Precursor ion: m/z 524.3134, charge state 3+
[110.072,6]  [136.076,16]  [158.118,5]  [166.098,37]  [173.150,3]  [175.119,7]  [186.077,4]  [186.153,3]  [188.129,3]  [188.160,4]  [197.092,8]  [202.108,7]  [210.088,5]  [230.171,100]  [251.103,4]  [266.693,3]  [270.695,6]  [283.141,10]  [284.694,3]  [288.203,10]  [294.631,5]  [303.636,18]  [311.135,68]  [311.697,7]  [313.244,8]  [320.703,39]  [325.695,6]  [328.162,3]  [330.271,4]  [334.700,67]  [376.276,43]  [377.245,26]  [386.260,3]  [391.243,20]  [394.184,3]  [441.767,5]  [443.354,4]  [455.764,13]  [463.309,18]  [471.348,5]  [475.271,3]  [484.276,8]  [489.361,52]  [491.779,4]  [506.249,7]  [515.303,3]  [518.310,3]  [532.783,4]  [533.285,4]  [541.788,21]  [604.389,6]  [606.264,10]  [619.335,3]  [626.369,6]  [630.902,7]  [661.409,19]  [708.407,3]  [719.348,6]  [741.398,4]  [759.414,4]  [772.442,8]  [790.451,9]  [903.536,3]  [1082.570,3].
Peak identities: 376.276 is y1 +K[TMT6plex], 266.693 is y2²⁺ +R, 334.700 is b4²⁺, 391.243 is b5²⁺ +L, 455.764 is b6²⁺ +E, 325.695 is b4-H2O²⁺, 518.310 is precursor-H2O³⁺, 110.072 is imm. H, 230.171 is tag ion
Peptide: [TMT6plex]-TVHTLEQ[Deamidated]RK[TMT6plex]
Probability correct: 0.90
Formula: C63[13C]8H121N17[15N]2O20
Explained intensity: 32%
Cleavages seen: 5 of 8
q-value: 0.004
Precursor neutral mass: 1569.918 Da
Order not shown by the fragments: T1-T4

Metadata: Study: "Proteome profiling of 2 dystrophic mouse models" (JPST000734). The sample was obtained from Mus musculus. The peptides result from digestion with trypsin. How were the spectra acquired? On Q Exactive, using HCD.